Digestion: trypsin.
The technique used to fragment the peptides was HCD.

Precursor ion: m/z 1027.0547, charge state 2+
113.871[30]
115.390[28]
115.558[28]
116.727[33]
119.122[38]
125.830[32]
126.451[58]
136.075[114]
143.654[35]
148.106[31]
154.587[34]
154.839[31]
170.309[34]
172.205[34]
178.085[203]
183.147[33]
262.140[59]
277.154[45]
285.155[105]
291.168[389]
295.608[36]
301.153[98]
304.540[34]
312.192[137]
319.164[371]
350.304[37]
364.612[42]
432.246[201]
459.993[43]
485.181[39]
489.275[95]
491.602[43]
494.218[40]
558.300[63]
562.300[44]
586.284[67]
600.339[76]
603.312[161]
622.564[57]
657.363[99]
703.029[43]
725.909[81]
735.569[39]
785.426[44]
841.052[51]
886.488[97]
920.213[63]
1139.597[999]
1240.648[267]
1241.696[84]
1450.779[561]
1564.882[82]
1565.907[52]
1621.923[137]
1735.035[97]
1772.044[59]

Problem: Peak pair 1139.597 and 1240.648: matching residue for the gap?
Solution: The spacing of 101.051 matches threonine (T), whose residue mass is 101.048.

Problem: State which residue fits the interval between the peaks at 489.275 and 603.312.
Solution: The step is 114.037; asparagine (N) has residue mass 114.043 and matches it.

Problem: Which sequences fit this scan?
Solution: [Acetyl]-YILGNPLTPGVTQGPQIDK (confidence 99%)

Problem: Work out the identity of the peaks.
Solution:
y11	1139.597
y14	1450.779
a2	291.168
b2	319.164
y12	1240.648
a1	178.085
b3	432.246
b5	603.312
int. PLT	312.192
imm(Y)	136.075
int. LGN	285.155
y6	657.363
b2-H2O	301.153
b4	489.275
y14²⁺	725.909
y5	600.339
b5-NH3	586.284
y2	262.140
y7	785.426

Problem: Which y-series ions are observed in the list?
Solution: y2, y5, y6, y7, y11, y12 and y14.

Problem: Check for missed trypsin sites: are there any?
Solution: Count: 0.

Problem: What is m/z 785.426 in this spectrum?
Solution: The annotation at m/z 785.426 is y7, which stands for the last 7 residues (QGPQIDK), charge 1+.